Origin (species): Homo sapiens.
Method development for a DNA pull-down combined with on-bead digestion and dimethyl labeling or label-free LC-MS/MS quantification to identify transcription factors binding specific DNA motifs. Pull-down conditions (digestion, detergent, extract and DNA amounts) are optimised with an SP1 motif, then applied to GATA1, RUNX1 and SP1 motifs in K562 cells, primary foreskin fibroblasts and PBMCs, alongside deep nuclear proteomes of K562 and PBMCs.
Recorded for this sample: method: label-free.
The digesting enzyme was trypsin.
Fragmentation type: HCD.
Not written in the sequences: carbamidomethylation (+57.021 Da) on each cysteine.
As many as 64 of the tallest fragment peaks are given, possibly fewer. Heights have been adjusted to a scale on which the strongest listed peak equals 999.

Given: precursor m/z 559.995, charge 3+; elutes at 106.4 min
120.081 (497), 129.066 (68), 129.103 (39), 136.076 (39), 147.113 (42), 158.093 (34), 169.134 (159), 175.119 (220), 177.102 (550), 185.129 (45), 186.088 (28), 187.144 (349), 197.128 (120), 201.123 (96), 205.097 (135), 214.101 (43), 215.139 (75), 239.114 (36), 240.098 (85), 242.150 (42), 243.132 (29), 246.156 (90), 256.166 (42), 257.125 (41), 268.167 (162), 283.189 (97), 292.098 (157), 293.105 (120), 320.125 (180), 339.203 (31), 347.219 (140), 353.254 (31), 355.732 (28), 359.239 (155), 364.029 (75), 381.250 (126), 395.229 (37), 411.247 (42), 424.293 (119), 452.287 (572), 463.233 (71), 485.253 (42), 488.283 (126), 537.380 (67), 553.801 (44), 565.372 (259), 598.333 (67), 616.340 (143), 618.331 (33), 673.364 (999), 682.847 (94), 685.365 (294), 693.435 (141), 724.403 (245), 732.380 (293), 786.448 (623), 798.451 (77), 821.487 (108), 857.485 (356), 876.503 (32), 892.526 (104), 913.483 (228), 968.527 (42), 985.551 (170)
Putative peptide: PVALALQQALGQELAR (99%)
PTMs: none; Calculated mass: 1676.9574 Da; Matched intensity: 55%; Bond coverage: 14 of 15; Protein match: Integrator complex subunit 1 (INTS1, Q8N201); Protein positions: 1375-1390; Species: Homo sapiens; Observed mass: 1676.963 Da; Stretches of unproven order: P1-V2
Peaks accounted for: 175.119 [y1 +R], 246.156 [y2 +A], 359.239 [y3 +L], 488.283 [y4 +E], 616.340 [y5 +Q], 673.364 [y6 +G], 786.448 [y7 +L], 857.485 [y8 +A], 985.551 [y9 +Q], 197.128 [b2 +PV], 268.167 [b3 +A], 381.250 [b4 +L], 452.287 [b5 +A], 565.372 [b6 +L], 693.435 [b7 +Q], 821.487 [b8 +Q], 892.526 [b9 +A], 158.093 [y1-17], 598.333 [y5-18], 968.527 [y9-17], 169.134 [a2], 353.254 [a4], 424.293 [a5], 537.380 [a6], 185.129 [internal AL], 186.088 [internal GQ], 215.139 [internal EL-28], 242.150 [internal LQ], 243.132 [internal EL], 256.166 [internal ALA], 257.125 [internal QQ]